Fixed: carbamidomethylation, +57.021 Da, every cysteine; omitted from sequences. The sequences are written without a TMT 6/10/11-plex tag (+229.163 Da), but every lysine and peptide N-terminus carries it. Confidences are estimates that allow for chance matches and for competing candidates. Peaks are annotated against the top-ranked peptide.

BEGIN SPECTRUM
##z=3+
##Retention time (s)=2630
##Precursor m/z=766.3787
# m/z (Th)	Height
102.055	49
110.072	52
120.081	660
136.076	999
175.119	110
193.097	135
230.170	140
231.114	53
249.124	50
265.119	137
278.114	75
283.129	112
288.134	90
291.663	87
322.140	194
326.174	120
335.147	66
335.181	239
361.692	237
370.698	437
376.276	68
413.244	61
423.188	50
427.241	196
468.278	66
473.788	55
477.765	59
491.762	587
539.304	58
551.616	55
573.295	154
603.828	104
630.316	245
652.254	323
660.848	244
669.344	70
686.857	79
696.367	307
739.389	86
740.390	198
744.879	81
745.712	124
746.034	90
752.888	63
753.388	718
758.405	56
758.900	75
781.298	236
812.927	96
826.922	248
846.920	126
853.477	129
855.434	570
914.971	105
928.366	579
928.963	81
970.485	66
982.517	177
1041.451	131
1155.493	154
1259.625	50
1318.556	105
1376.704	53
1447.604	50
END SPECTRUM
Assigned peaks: 283.129 y(2) +YT; 473.788 b(4)++; 539.304 b(5)++ +M; 603.828 b(6)++ +E; 660.848 b(7)++ +N; 696.367 b(8)++ +A; 753.388 b(9)++ +N; 826.922 b(10)++ +F; 855.434 b(11)++ +G; 928.963 b(12)++ +F; 102.055 y(1)-H2O; 265.119 y(2)-H2O; 322.140 y(3)-H2O; 423.188 y(4)-H2O; 744.879 b(9)-NH3++; 846.920 b(11)-NH3++; 970.485 b(13)-H2O++; 231.114 internal FT-H2O; 249.124 internal FT; 120.081 imm F; 136.076 imm Y; 230.170 cleaved tag
Sequence: TKEEMENANFGFTGYT 99%
Calculated mass: 2296.1087 Da; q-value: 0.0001
Probable second peptide in the scan: THNSALEYNIFEGMECR (3+), giving 175.119 y(1); 335.147 y(2); 468.278 b(2); 652.254 y(5); 740.390 b(5); 781.298 y(6); 853.477 b(6); 928.366 y(7); 982.517 b(7); 1041.451 y(8); 1155.493 y(9); 1259.625 b(9); 1318.556 y(10); 1447.604 y(11)

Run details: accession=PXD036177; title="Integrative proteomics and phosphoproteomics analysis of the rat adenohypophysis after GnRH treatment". Sample: Rattus norvegicus. The sample: material: adenohypophysis; multiplexed conditions: negative control and GnRH (gonadorelin) treated. The enzyme used for digestion was trypsin. MS2 spectra: HCD, acquired on Q Exactive HF.